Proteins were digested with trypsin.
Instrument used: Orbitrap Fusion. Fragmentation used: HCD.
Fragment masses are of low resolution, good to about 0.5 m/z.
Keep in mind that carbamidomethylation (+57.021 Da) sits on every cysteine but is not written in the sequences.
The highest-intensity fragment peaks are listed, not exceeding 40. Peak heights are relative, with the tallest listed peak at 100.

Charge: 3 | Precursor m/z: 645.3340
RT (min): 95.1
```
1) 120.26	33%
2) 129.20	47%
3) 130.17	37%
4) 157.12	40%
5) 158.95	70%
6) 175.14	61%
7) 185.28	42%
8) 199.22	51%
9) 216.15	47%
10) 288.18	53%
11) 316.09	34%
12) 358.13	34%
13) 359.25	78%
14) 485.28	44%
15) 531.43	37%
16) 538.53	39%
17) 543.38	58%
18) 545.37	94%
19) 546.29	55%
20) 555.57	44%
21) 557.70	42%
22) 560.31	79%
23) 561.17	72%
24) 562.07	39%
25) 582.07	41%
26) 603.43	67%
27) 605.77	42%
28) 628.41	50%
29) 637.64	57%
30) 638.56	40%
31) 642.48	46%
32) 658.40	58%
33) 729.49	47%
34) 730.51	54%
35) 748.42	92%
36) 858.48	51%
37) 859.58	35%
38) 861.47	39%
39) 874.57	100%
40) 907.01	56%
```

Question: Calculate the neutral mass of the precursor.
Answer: In daltons, 1932.980, from (m/z − 1.00728) × 3.

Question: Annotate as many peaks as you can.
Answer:
y4 545.37
b7 748.42
y3 359.25
b11^2+ 603.43
y1 175.14
y5 658.40
y2 or a3 288.18
y7 858.48
y6 729.49
y1-18 157.12
b8 861.47
y7 isotope 859.58
b3 316.09

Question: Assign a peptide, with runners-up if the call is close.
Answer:
1) M[+15.9949]PAFEGVLSQEALWAIR - 99%

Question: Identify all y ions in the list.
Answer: y1, y3, y4, y5, y6 and y7.